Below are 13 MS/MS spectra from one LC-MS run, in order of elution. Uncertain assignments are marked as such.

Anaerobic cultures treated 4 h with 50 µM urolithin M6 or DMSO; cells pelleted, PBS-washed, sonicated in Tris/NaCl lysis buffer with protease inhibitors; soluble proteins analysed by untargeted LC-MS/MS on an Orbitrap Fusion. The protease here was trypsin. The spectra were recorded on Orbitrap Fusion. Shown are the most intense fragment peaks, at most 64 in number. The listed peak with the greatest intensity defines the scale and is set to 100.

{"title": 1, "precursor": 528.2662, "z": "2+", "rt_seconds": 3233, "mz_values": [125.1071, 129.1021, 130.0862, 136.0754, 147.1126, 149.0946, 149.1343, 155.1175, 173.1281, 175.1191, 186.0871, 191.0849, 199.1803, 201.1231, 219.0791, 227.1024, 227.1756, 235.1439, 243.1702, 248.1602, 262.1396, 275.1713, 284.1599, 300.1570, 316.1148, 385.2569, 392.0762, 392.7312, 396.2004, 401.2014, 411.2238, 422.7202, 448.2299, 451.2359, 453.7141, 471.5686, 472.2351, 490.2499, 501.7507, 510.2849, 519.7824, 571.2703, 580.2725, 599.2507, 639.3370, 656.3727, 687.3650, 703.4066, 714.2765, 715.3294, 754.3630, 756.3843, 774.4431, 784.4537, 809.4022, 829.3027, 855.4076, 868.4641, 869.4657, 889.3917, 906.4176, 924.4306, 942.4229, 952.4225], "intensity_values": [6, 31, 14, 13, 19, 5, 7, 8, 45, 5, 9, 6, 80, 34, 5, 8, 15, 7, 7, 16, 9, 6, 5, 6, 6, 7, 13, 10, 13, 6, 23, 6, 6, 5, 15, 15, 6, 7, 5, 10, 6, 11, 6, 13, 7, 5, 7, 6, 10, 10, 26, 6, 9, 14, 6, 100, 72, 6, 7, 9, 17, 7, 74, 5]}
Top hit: LSTS(fo)EVYTK
Certainty: 0.90
Formula: C46H74N10O18
Backbone bonds with an ion: 6 of 8
Observed mass: 1054.518 Da
Matched peaks: 129.1021 (y1-H2O), 130.0862 (y1-NH3), 136.0754 (imm(Y)), 147.1126 (y1), 173.1281 (a2), 201.1231 (b2), 248.1602 (y2), 284.1599 (b3-H2O), 411.2238 (y3), 639.3370 (y5), 754.3630 (y6), 855.4076 (y7), 924.4306 (y8-H2O)

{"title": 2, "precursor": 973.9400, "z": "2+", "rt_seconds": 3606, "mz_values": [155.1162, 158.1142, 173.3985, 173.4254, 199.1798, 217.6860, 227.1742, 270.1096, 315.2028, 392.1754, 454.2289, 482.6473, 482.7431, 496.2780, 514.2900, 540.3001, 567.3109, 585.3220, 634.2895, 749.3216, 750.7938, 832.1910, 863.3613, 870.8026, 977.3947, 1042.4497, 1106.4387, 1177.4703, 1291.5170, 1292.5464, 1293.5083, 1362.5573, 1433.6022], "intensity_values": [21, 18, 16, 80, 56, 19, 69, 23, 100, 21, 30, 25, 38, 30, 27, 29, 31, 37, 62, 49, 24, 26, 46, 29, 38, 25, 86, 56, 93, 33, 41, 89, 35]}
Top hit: LLESAAANAENNN(deam)GM(ox)DPAK
Certainty: 0.95
Formula: C78H127N23O33S
Backbone bonds with an ion: 11 of 18
Protein: Large ribosomal subunit protein uL22 (rplV, A0A3E2V8W1)
Location: 68-86
Observed mass: 1945.865 Da
Matched peaks: 199.1798 (a2), 227.1742 (b2), 315.2028 (y3), 496.2780 (b5-H2O), 514.2900 (b5), 567.3109 (b6-H2O), 585.3220 (b6), 634.2895 (y6), 749.3216 (y7), 863.3613 (y8), 977.3947 (y9), 1106.4387 (y10), 1177.4703 (y11), 1291.5170 (y12), 1362.5573 (y13), 1433.6022 (y14)

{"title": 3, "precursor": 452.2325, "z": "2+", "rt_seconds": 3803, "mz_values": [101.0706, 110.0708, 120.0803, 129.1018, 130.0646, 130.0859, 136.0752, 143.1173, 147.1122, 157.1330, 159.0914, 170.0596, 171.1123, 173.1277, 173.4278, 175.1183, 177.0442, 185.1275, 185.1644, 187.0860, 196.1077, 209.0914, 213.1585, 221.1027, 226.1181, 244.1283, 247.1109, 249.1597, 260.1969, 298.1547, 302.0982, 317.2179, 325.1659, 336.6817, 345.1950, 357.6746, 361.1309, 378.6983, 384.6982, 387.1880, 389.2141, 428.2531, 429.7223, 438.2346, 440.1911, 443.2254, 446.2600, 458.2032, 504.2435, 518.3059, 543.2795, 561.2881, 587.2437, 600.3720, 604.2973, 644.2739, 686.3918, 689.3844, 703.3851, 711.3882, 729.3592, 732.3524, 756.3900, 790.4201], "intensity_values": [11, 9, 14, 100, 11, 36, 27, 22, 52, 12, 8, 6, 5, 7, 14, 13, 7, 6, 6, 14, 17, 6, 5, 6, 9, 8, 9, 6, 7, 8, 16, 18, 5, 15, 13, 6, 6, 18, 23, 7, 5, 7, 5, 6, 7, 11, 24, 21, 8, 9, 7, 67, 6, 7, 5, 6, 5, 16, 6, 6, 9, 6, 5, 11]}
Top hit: none found
Observed mass: 902.450 Da

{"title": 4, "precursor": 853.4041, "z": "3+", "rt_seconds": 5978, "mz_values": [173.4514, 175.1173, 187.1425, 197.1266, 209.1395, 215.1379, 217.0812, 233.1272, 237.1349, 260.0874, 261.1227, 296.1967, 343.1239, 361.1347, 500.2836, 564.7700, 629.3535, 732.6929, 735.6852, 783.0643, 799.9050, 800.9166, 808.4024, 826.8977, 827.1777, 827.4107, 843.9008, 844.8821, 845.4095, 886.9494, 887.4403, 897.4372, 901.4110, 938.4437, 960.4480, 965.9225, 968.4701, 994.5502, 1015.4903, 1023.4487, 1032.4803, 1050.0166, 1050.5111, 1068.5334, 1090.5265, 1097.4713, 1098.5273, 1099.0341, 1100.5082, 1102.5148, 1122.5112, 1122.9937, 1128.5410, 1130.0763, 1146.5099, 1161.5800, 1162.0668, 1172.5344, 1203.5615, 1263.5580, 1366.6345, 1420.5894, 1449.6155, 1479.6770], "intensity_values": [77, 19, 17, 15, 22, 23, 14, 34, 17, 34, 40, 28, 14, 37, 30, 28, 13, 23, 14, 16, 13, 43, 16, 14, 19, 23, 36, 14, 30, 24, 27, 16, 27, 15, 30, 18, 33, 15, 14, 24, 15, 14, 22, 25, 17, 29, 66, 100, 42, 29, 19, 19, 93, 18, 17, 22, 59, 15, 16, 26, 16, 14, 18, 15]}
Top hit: SGDTPYYTNSTKLPADC[+58.0055]ALPLDR isolated at M+2
Certainty: 0.90
Protein: Uncharacterized protein (CLOSTASPAR_06018, C0D9R8)
Location: 146-168
Observed mass: 2557.190 Da (M+2 peak)
Matched peaks: 175.1173 (y1), 260.0874 (b3), 343.1239 (b4-H2O), 361.1347 (b4), 500.2836 (y4), 564.7700 (y10^2), 827.4107 (y7-H2O), 845.4095 (y7), 886.9494 (y16^2), 960.4480 (y8), 968.4701 (y17^2), 1050.0166 (y18^2), 1050.5111 (y18^2 13C), 1098.5273 (y19^2), 1099.0341 (y19^2 13C), 1128.5410 (y10)

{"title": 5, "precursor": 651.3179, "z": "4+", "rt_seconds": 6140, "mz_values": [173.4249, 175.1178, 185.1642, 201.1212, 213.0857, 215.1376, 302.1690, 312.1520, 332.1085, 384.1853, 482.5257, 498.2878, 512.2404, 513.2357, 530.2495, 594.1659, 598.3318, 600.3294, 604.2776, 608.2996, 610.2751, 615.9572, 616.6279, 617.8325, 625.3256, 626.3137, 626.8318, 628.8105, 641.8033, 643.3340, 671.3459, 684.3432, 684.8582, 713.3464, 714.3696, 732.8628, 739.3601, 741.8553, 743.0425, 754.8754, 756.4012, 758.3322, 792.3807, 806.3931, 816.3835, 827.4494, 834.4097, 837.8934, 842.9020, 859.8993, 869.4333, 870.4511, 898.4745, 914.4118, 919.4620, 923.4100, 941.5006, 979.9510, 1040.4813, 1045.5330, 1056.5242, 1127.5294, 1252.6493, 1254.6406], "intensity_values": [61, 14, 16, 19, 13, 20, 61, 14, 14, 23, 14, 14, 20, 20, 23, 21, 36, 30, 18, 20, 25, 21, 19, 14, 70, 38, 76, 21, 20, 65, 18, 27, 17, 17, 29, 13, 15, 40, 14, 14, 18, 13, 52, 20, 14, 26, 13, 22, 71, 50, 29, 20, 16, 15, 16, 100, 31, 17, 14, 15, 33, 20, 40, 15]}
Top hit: QSNVTLIC[+58.0055]TTDDPVDTLEWHKK isolated at M+1
Certainty: 0.90
Protein: Uronate isomerase (uxaC, A0ABV1D751)
Location: 147-168
Observed mass: 2601.242 Da (M+1 peak)
Matched peaks: 201.1212 (int(VT)), 213.0857 (int(DP)), 215.1376 (int(TL)), 312.1520 (int(DPV)), 512.2404 (b5-H2O), 530.2495 (b5), 617.8325 (y10-H2O^2), 625.3256 (b6-H2O), 626.3137 (b6-NH3), 626.8318 (y10^2), 643.3340 (b6), 684.3432 (y11^2), 741.8553 (y12^2), 792.3807 (y13^2), 842.9020 (y14^2), 914.4118 (y15-H2O^2), 923.4100 (y15^2), 941.5006 (y7), 979.9510 (y16^2), 1252.6493 (y10)

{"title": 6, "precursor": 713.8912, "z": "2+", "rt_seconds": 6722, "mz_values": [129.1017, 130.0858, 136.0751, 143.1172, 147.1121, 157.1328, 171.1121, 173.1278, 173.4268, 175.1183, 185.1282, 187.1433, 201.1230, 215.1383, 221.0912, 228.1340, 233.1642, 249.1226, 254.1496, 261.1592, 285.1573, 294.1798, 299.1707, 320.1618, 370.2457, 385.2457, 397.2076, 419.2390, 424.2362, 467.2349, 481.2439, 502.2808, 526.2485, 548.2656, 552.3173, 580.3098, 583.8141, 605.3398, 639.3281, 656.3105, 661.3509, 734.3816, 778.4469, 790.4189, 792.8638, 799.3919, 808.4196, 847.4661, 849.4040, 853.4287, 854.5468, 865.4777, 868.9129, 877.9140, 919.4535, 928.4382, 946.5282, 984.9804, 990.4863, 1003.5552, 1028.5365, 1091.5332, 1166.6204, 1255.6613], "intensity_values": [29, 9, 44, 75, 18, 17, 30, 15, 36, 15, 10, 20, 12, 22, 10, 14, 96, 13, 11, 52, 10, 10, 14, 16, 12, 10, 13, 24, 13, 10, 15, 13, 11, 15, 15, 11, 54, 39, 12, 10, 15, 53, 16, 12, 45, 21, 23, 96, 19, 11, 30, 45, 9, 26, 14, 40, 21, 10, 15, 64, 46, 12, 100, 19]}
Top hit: FIYGVLEK(cm)PFR
Certainty: 0.75
Observed mass: 1425.768 Da
Matched peaks: 136.0751 (imm(Y)), 175.1183 (y1), 221.0912 (int(YG)), 233.1642 (a2), 261.1592 (b2), 320.1618 (int(YGV)), 419.2390 (y3), 424.2362 (y6^2), 481.2439 (b4), 502.2808 (y8^2), 552.3173 (a5), 580.3098 (b5), 583.8141 (y9^2), 605.3398 (y4), 734.3816 (y5), 847.4661 (y6), 946.5282 (y7), 1003.5552 (y8), 1166.6204 (y9)

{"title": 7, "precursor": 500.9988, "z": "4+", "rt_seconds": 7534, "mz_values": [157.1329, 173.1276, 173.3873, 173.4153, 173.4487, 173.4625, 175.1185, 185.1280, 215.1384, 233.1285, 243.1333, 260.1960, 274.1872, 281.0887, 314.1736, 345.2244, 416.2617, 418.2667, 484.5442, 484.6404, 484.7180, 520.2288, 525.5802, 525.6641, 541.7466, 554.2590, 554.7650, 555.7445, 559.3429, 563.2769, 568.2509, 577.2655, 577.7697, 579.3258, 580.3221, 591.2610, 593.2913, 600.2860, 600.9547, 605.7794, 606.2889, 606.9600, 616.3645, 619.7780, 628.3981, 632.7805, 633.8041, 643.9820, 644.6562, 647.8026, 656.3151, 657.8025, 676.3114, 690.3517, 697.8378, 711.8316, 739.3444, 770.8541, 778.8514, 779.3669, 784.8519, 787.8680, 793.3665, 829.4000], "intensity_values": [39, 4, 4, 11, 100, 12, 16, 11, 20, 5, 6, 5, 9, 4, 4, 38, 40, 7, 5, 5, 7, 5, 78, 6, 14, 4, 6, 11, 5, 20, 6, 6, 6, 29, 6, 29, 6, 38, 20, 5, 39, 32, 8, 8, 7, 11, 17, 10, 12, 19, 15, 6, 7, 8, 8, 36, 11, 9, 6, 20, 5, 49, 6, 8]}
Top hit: ALELPYEANAALQYAAVR and a calcium ion in place of two protons (+37.947 Da), position not fixed by the fragments
Certainty: 0.90
Protein: Glucose-6-phosphate isomerase (pgi, C0CUR2)
Location: 255-272
Observed mass: 1999.966 Da
Matched peaks: 157.1329 (a2), 175.1185 (y1), 185.1280 (b2), 274.1872 (y2), 314.1736 (b3), 345.2244 (y3), 416.2617 (y4), 579.3258 (y5), 657.8025 (y12^2), 690.3517 (y6-NH3), 739.3444 (y13^2), 787.8680 (y14^2)

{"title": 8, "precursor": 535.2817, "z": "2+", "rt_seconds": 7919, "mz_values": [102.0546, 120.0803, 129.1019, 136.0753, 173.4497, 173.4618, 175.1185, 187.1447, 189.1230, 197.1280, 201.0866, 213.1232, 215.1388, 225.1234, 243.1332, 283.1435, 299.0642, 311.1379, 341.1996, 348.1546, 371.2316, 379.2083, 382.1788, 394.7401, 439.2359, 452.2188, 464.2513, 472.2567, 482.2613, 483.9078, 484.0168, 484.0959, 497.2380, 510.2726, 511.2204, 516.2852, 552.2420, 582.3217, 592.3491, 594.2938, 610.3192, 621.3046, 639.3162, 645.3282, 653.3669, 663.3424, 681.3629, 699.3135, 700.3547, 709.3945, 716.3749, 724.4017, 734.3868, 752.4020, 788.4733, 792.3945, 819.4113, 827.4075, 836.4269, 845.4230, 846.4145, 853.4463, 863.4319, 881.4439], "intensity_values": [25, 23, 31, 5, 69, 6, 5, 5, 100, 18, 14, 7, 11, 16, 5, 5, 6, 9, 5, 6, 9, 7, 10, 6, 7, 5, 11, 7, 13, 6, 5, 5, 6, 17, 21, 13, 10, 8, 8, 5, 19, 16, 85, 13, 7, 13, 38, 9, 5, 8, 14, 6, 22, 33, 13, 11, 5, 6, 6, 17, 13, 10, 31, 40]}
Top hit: (fo)-TIKYFAELG
Certainty: 0.85
Formula: C51H76N10O15
Backbone bonds with an ion: 5 of 8
Observed mass: 1068.549 Da
Matched peaks: 102.0546 (a1), 120.0803 (imm(F)), 136.0753 (imm(Y)), 189.1230 (y2), 215.1388 (a2), 225.1234 (b2-H2O), 243.1332 (b2), 348.1546 (int(FAE)), 371.2316 (b3), 382.1788 (int(YFA)), 439.2359 (int(KYF)), 510.2726 (int(KYFA)), 511.2204 (int(YFAE)), 516.2852 (b4-H2O), 653.3669 (a5), 663.3424 (b5-H2O), 681.3629 (b5), 724.4017 (a6), 734.3868 (b6-H2O), 752.4020 (b6), 853.4463 (a7), 863.4319 (b7-H2O), 881.4439 (b7)

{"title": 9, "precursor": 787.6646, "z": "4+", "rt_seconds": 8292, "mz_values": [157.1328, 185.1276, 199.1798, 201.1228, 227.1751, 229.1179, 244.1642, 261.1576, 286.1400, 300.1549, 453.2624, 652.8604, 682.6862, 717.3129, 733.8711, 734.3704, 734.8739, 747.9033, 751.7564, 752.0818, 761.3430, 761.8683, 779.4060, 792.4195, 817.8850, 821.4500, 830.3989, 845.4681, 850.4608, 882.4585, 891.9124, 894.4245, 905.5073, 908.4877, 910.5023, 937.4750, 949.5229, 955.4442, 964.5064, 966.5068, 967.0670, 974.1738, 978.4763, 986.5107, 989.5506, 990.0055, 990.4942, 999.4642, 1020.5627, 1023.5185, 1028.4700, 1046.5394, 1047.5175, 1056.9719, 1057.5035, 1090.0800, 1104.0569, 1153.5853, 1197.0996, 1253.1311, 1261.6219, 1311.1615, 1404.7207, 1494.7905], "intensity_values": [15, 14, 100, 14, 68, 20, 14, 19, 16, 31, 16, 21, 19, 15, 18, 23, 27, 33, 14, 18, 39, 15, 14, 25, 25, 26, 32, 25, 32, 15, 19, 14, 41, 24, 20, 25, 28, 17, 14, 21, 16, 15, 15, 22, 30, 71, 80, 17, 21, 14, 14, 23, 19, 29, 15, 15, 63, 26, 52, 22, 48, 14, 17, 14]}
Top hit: ILIGEVESVDISEEFAHEKLSPVLAMYK isolated at M+1
Certainty: 0.90
Formula: C143H228N32O45S
Backbone bonds with an ion: 10 of 27
Observed mass: 3146.629 Da (M+1 peak)
Matched peaks: 199.1798 (a2), 227.1751 (b2), 286.1400 (int(GEV)), 300.1549 (int(IGE)), 821.4500 (y7), 908.4877 (y8), 937.4750 (y16-H2O^2), 990.0055 (y17^2), 990.4942 (b18-H2O^2), 1046.5394 (y18^2), 1104.0569 (y19^2), 1153.5853 (y20^2), 1197.0996 (y21^2), 1253.1311 (b23-NH3^2), 1261.6219 (y22^2), 1311.1615 (y23^2)

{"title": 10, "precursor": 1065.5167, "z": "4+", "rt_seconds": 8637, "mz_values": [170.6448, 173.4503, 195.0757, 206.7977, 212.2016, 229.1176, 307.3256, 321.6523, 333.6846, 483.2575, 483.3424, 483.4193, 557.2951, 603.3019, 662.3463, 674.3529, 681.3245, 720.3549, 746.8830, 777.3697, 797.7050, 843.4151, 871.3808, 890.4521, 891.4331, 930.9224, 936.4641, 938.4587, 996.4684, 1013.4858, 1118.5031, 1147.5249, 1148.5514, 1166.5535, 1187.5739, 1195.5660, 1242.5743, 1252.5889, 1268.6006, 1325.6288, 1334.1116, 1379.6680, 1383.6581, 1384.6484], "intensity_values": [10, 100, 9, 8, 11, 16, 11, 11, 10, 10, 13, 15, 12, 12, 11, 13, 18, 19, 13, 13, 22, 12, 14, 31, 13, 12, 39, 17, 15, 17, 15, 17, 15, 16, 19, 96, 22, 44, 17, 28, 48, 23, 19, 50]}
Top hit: IDLSQYGITGTTEIVYNPSYETLFEEETKPTLEGYEK isolated at M+1
Certainty: 0.90
Formula: C192H289N41O68
Backbone bonds with an ion: 11 of 36
Protein: Phosphoenolpyruvate carboxykinase (ATP) (pckA, C0D045)
Location: 4-40
Observed mass: 4258.038 Da (M+1 peak)
Matched peaks: 229.1176 (b2), 557.2951 (b5), 720.3549 (b6), 777.3697 (b7), 890.4521 (b8), 936.4641 (y8), 1013.4858 (y17-NH3^2), 1195.5660 (y20^2), 1252.5889 (y21^2), 1334.1116 (y22^2), 1379.6680 (b13), 1383.6581 (y23^2)

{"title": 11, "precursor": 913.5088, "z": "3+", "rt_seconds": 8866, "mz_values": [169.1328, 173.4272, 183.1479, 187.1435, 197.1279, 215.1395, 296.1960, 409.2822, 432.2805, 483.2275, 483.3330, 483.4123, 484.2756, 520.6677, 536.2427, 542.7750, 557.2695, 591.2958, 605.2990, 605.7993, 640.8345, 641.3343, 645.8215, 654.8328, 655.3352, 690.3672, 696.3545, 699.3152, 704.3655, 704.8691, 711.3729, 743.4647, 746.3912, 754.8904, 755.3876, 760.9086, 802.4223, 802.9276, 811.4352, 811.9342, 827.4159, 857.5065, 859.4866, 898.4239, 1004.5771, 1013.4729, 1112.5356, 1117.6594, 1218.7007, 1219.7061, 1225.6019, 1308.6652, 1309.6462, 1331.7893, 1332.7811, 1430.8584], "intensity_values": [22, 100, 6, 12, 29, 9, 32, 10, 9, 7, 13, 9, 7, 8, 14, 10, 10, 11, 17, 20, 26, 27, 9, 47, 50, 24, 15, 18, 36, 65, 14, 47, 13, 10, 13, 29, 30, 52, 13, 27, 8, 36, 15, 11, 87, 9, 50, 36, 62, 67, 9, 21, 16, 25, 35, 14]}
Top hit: (fo)-GVVDHYKGEVPVVITIFNPLTTAIK
Certainty: 0.45
Observed mass: 2737.505 Da
Matched peaks: 169.1328 (int(VP-CO)), 187.1435 (int(IT-CO)), 197.1279 (int(VP)), 215.1395 (int(IT)), 296.1960 (int(VPV)), 409.2822 (int(PVVI)), 432.2805 (y4), 484.2756 (int(PLTTA)), 536.2427 (b5), 605.2990 (b11^2), 605.7993 (b11^2 13C), 645.8215 (b12-H2O^2), 654.8328 (b12^2), 655.3352 (b12^2 13C), 699.3152 (b6), 704.3655 (b13^2), 743.4647 (y7), 760.9086 (b14^2), 802.4223 (b15-H2O^2), 802.9276 (b15-NH3^2), 811.4352 (b15^2), 857.5065 (y8), 1004.5771 (y9), 1013.4729 (b9), 1112.5356 (b10), 1117.6594 (y10), 1218.7007 (y11), 1219.7061 (y11 13C), 1308.6652 (b12), 1331.7893 (y12), 1332.7811 (y12 13C), 1430.8584 (y13)

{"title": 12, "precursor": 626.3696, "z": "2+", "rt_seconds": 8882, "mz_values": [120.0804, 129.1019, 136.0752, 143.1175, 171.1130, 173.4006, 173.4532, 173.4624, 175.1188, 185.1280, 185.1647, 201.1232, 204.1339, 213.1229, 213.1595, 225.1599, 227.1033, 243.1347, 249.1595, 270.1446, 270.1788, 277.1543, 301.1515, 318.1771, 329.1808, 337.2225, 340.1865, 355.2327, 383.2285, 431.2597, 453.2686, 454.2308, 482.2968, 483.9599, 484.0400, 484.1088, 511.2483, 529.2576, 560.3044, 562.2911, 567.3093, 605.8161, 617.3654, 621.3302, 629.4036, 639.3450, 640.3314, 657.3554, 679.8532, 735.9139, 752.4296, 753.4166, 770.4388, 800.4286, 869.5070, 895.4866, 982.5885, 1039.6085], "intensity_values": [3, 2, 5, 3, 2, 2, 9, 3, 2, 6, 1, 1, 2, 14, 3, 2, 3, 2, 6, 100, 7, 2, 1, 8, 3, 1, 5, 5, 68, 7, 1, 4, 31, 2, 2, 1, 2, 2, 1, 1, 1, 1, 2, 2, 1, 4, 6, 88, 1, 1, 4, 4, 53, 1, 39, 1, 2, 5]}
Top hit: (fo)-AIGLVIPELNGK
Certainty: 0.90
Formula: C57H98N14O17
Backbone bonds with an ion: 9 of 11
Observed mass: 1250.725 Da
Matched peaks: 129.1019 (y1-H2O), 143.1175 (int(IG-CO)), 171.1130 (int(IG)), 185.1280 (a2), 185.1647 (int(LV-CO)), 204.1339 (y2), 213.1229 (b2), 213.1595 (int(LV)), 227.1033 (int(PE)), 243.1347 (int(EL)), 270.1446 (b3), 270.1788 (int(GLV)), 301.1515 (y3-NH3), 318.1771 (y3), 329.1808 (y6^2), 340.1865 (int(IPE)), 355.2327 (a4), 383.2285 (b4), 431.2597 (y4), 453.2686 (int(IPEL)), 454.2308 (int(PELN)), 482.2968 (b5), 511.2483 (int(PELNG)), 560.3044 (y5), 617.3654 (prec-H2O^2), 639.3450 (y6-H2O), 640.3314 (y6-NH3), 657.3554 (y6), 752.4296 (y7-H2O), 753.4166 (y7-NH3), 770.4388 (y7), 869.5070 (y8), 982.5885 (y9), 1039.6085 (y10)

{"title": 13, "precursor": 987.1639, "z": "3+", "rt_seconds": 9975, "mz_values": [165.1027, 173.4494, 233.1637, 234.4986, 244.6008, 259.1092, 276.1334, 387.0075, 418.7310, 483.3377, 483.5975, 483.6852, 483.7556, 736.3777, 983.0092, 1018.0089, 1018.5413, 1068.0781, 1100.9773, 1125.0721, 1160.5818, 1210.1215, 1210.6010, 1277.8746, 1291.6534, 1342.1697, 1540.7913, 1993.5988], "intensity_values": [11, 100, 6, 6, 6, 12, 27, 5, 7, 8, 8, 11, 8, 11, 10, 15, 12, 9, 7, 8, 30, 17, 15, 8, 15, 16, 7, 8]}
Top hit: FQTYVADVAAQALNTSAKDLDAFLEEK isolated at M+1
Certainty: 0.90
Formula: C132H204N32O45
Backbone bonds with an ion: 8 of 26
Protein: Elongation factor Ts (tsf, A0A3E2VHR4)
Location: 91-117
Observed mass: 2958.470 Da (M+1 peak)
Matched peaks: 259.1092 (b2-NH3), 276.1334 (b2), 736.3777 (y6), 1018.0089 (y19^2), 1125.0721 (y21^2), 1160.5818 (y22^2), 1210.1215 (y23^2), 1291.6534 (y24^2), 1342.1697 (b25^2)